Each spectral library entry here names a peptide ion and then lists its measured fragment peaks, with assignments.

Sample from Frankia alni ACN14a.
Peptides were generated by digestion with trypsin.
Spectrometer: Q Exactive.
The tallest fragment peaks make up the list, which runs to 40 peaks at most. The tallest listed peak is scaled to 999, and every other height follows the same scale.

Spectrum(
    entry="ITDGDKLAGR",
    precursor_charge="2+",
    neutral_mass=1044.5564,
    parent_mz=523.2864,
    peakList=[(84.081, 56, "imm(K-NH3)"), (86.097, 815, "imm(L/I)"), (129.103, 220), (142.123, 127), (145.097, 172), (159.092, 51), (173.092, 251), (175.119, 207, "y1"), (187.144, 395, "a2"), (197.128, 44, "b2-H2O"), (214.119, 91), (215.139, 225, "b2"), (217.082, 54, "internal-TD"), (232.140, 69, "y2"), (255.149, 50), (272.179, 74), (303.178, 193, "y3"), (312.154, 49, "b3-H2O"), (358.706, 357, "y7++"), (373.194, 95), (389.129, 56, "internal-TDGD"), (416.209, 296), (416.264, 178, "y4"), (416.719, 146), (444.729, 46), (457.738, 144, "y9-H2O++"), (466.744, 999, "y9++"), (471.737, 65), (514.279, 102, "prec-H2O++"), (533.305, 49), (544.357, 263, "y5"), (618.289, 67), (659.385, 80, "y6"), (716.406, 293, "y7"), (732.365, 62), (745.382, 238), (817.404, 42), (831.432, 538, "y8"), (874.427, 47), (932.481, 269, "y9")]
)
Confidence in the match: confident, 99%

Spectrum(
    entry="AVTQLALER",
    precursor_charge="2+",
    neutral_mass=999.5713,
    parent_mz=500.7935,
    peakList=[(70.066, 124), (72.082, 392, "imm(V)"), (74.061, 125, "imm(T)"), (86.097, 229, "imm(L/I)"), (101.072, 110, "imm(Q)"), (119.082, 149), (129.066, 186), (143.118, 999, "a2"), (171.113, 539, "b2"), (175.119, 388, "y1"), (185.128, 57, "internal-LA"), (185.165, 75), (195.077, 77), (212.103, 91, "internal-TQ-H2O"), (213.087, 116), (230.114, 436, "internal-TQ"), (244.093, 474), (246.156, 104), (272.159, 67, "b3"), (287.135, 175, "y2-NH3"), (304.163, 78, "y2"), (315.130, 223), (344.675, 66), (356.213, 72, "y6-H2O++"), (359.241, 111), (369.175, 62), (376.700, 92), (386.205, 69), (417.245, 147, "y3"), (458.309, 222), (488.283, 473, "y4"), (587.352, 730), (601.368, 700, "y5"), (642.397, 75), (686.420, 365), (688.339, 129), (712.398, 99, "y6-NH3"), (729.425, 236, "y6"), (757.458, 136), (830.473, 495, "y7")]
)
Confidence in the match: confident, 99%

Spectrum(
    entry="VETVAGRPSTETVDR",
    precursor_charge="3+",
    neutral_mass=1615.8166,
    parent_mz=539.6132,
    peakList=[(129.103, 159), (147.113, 74), (157.133, 82), (167.055, 138), (173.128, 122), (175.119, 506, "y1"), (197.128, 47), (201.123, 459, "a2"), (203.103, 242, "internal-ET-CO"), (223.063, 50), (229.119, 273, "b2"), (231.098, 106, "internal-ET"), (234.051, 49), (251.077, 48), (272.171, 82), (299.060, 164), (300.061, 289), (301.059, 390), (411.243, 81), (418.034, 186), (419.032, 46), (456.295, 48), (510.256, 273), (521.723, 233), (524.934, 160), (530.234, 214), (533.272, 48), (559.280, 230, "y10++"), (594.802, 642, "y11++"), (597.312, 175), (644.333, 202, "y12++"), (661.324, 83), (662.329, 111), (694.860, 999, "y13++"), (698.355, 269), (750.377, 184, "y14-H2O++"), (759.377, 281, "y14++"), (806.264, 47), (809.403, 91), (904.433, 145, "y8")]
)
Confidence in the match: confident, 99%

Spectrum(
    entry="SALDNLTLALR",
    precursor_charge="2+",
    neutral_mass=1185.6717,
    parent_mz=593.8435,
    peakList=[(86.097, 999, "imm(L/I)"), (120.081, 56), (131.082, 400, "a2"), (136.076, 68), (157.134, 89, "internal-AL-CO"), (159.077, 481, "b2"), (159.092, 63), (175.119, 296, "y1"), (185.129, 55, "internal-AL"), (185.165, 132), (201.124, 74, "internal-LD-CO"), (227.139, 77), (228.135, 53, "internal-NL"), (229.118, 140, "internal-LD"), (239.094, 83), (269.160, 55), (272.160, 88, "b3"), (285.009, 127), (288.202, 96, "y2"), (299.062, 78), (343.163, 127, "internal-LDN"), (355.070, 321), (359.240, 189, "y3"), (387.188, 69, "b4"), (440.262, 55), (472.324, 230, "y4"), (484.204, 80, "b5-NH3"), (537.316, 124), (573.372, 748, "y5"), (586.333, 78), (655.383, 63), (672.390, 68), (686.457, 262, "y6"), (704.920, 58), (761.446, 59), (766.421, 58), (800.500, 379, "y7"), (898.501, 64, "y8-NH3"), (915.526, 606, "y8"), (1028.610, 192, "y9")]
)
Confidence in the match: confident, 99%